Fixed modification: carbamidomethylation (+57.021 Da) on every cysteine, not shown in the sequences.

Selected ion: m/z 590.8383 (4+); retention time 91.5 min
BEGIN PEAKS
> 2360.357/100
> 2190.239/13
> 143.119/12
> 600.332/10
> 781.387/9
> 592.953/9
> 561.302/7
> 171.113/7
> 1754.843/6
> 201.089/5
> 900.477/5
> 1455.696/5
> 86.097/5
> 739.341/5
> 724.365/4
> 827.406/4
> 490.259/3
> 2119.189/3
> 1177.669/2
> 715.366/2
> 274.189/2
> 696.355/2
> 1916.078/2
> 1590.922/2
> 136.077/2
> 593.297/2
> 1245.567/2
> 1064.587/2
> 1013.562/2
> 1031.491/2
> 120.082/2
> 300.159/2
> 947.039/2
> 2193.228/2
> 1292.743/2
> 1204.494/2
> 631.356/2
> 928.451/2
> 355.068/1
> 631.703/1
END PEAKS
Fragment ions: 86.10 is immonium L/I, 143.12 is a2, 171.11 is b2, 561.30 is b11^2, 600.33 is y5, 631.36 is y17^3, 715.37 is y6, 900.48 is y8, 1013.56 is y9, 2119.19 is y19, 2190.24 is y20
Top hit: AVANINGPIRDLLLGKDPLDQK (fairly high)
Modified residues: none
Precursor error: +0.7 ppm
Cleavages seen: 8 of 21
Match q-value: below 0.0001

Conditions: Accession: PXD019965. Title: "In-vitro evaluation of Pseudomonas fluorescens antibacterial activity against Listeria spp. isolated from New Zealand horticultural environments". This one is from Pseudomonas fluorescens. Sample conditions: material: cells; medium: BHI broth; time: 24 h growth; extract: whole-cell lysate, tryptic digest. The proteins were cleaved with trypsin. MS instrument: TripleTOF 6600.